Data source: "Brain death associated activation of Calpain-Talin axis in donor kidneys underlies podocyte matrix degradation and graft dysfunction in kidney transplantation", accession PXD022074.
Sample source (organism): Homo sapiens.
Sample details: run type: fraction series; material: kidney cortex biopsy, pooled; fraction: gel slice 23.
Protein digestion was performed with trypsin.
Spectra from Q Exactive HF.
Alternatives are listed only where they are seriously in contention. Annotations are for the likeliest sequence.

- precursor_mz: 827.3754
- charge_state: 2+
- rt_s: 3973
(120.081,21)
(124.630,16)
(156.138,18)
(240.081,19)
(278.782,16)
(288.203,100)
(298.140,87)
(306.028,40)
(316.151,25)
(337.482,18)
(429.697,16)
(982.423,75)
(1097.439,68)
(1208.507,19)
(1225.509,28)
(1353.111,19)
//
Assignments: 288.20 is y2; 982.42 is y8; 1097.44 is y9; 1225.51 is y10; 316.15 is b3; 1208.51 is y10-NH3; 298.14 is b3-H2O; 120.08 is Imm-F
Peptide call: DSLLQDGEFS(fo)MDLR
Conf.: 0.35
Not ruled out: nothing close
Precursor neutral mass: 1652.736 Da